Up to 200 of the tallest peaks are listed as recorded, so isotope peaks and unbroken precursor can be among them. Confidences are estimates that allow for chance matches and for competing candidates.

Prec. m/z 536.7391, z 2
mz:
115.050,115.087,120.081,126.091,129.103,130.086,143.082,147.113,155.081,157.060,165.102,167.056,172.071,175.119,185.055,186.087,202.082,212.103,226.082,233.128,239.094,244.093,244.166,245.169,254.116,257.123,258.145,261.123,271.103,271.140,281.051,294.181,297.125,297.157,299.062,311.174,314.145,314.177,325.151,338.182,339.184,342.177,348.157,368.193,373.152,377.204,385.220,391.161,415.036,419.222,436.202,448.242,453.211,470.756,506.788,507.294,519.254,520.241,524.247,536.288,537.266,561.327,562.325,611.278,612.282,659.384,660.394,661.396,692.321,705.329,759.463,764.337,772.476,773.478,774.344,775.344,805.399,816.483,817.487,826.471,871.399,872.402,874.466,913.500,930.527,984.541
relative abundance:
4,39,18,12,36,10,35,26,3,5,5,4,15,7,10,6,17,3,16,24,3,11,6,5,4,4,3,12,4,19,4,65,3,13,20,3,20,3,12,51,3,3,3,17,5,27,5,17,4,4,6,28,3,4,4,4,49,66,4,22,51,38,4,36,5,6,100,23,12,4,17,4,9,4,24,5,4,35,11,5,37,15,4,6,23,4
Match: SNPYSADYR
Confidence: 0.99
Mods: none
Precursor error: +1.4 ppm
Backbone bonds with an ion: 7 of 8
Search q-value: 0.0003
From protein: Transmembrane channel-like protein (TMC5, A0A8C0Q0G1)
Position in protein: 52-60
Species: Canis lupus
Residues whose order the peaks leave open: S1-N2
Ions assigned:
175.12 → y1
338.18 → y2
453.21 → y3
524.25 → y4
611.28 → y5
774.34 → y6
871.40 → y7
436.20 → y7(2+)
202.08 → b2
254.12 → y4-NH3(2+)
185.06 → b2-NH3
271.14 → a3
339.18 → y2+i
612.28 → y5+i
775.34 → y6+i
872.40 → y7+i
Probable second peptide in the scan: AANGVVLATEK, charge 2, m/z 536.80; its peaks: b2 143.08, y1 147.11, b3 257.12, b4 314.15, y3 377.20, y4 448.24, y5 561.33, y6 660.39, y7 759.46, y8 816.48, y9 930.53

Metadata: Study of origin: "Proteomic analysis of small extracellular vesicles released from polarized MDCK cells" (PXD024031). Material from Canis lupus familiaris was analysed. The study asks whether polarized epithelial cells release distinct types of small extracellular vesicles from their apical and basolateral sides. Small extracellular vesicles were isolated from the conditioned media of polarized MDCK cells grown on culture inserts and analysed by shotgun proteomics. Conditions of this sample: strain: MDCK; material: small extracellular vesicles (100,000 g pellet) from conditioned medium; medium: culture medium without fetal bovine serum. Digestion enzyme: trypsin. Data acquired on Q Exactive.